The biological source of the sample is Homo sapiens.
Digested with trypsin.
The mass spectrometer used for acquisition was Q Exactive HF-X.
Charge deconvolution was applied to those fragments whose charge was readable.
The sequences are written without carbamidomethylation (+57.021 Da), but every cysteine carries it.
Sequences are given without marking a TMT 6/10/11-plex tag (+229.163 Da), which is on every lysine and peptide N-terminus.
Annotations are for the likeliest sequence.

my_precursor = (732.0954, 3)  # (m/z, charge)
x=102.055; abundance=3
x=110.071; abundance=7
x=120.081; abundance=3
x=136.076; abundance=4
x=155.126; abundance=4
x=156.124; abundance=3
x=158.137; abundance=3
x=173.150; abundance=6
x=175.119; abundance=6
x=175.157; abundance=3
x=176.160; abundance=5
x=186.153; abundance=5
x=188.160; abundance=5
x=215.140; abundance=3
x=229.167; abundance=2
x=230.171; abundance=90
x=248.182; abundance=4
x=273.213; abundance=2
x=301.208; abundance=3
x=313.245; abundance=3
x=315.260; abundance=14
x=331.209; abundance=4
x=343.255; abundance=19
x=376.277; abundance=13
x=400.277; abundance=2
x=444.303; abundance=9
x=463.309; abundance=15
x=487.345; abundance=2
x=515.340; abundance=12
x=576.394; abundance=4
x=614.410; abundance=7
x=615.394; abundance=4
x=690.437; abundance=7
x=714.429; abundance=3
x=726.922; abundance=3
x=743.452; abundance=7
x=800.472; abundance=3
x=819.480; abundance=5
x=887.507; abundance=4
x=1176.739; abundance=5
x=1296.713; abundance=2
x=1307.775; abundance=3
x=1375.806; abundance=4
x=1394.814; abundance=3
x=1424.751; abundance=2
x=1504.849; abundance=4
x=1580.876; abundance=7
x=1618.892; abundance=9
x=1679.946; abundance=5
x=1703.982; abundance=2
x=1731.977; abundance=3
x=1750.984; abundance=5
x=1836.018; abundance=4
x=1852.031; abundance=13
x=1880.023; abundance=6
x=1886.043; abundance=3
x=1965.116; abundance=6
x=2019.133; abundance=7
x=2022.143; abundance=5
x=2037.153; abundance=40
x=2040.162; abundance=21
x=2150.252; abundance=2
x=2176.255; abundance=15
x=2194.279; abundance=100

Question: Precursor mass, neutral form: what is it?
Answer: The calculation (m/z − 1.00728) × 3 returns 2193.264 Da.

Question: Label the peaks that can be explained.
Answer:
376.277 y_1 +K
463.309 y_2 +S
576.394 y_3 +I
690.437 y_4 +N
819.480 y_5 +E
1176.739 y_6 +K
1307.775 y_7 +M
1394.814 y_8 +S
1580.876 y_10 +EG
1679.946 y_11 +V
1750.984 y_12 +A
1852.031 y_13 +T
343.255 b_1 +L
444.303 b_2 +T
515.340 b_3 +A
614.410 b_4 +V
743.452 b_5 +E
800.472 b_6 +G
887.507 b_7 +S
1375.806 b_9 +MK
1504.849 b_10 +E
1618.892 b_11 +N
1731.977 b_12 +I
315.260 a_1
487.345 a_3
1703.982 a_12
2194.279 p
102.055 imm. E
230.171 intact tag

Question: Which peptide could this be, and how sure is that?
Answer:
1) LTAVEGSMKENISK 99%